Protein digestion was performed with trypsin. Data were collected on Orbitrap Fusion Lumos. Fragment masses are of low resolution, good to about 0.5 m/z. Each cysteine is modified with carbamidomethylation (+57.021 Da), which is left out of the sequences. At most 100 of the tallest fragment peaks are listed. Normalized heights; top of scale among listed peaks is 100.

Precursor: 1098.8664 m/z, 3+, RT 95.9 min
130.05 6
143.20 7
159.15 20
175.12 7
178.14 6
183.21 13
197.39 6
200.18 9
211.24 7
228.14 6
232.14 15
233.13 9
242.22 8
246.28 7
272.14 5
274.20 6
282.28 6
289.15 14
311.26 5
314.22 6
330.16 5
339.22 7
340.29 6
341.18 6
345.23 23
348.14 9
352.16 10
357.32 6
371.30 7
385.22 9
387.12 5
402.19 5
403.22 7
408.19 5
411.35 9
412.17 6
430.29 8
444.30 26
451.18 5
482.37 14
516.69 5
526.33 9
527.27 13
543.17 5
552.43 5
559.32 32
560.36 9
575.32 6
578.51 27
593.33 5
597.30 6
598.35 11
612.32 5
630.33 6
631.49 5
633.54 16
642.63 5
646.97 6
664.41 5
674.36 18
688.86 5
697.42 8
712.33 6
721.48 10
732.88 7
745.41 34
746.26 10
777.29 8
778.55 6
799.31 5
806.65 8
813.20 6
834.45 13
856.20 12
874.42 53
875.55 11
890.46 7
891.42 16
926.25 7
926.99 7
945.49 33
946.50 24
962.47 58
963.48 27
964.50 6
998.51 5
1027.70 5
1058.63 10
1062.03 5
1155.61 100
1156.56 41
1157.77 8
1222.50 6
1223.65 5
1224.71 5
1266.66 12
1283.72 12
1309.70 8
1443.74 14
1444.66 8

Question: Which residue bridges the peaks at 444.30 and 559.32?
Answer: Gap of 115.02 observed, consistent with residue mass 115.03 for aspartate (D).

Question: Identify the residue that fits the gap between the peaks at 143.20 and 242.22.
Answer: Taking the difference yields 99.02, in agreement with valine (V), residue mass 99.07.

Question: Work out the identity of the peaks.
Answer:
ion	m/z
y1 +R	175.12
y2 +G	232.14
y3 +L	345.23
y4 +V	444.30
y5 +D	559.32
y6 +D	674.36
y7 +A	745.41
y8 +E	874.42
y9 +A	945.49
y10 +L	1058.63
y11 +P	1155.61
y11++	578.51
y12 +Q	1283.72
y13 +C	1443.74
b2 +AA	143.20
b3 +V	242.22
b4 +E	371.30
b6 +GV	527.27
b8 +VA	697.42
b9 +H	834.45
b10 +G	891.42
b11 +A	962.47
b14 +PYS	1309.70
a7	598.35
y12-NH3 or b24-H2O++	1266.66
Imm-W	159.15
y5 M+1	560.36
y7 M+1	746.26
y8 M+1	875.55
y9 M+1	946.50
b11 M+1	963.48
y11 M+1	1156.56
y13 M+1	1444.66

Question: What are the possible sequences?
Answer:
#1 AAVEGVVAHGAPYSWENLCQPLAEADDVLGR: 99%

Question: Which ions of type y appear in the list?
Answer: y1, y2, y3, y4, y5, y6, y7, y8, y9, y10, y11, y12 and y13.

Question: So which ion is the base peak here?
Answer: It is y11 at m/z 1155.61: the last 11 residues (PLAEADDVLGR), charge 1+.

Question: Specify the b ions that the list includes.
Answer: b2, b3, b4, b6, b8, b9, b10, b11 and b14.

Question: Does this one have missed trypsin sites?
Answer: Zero missed sites.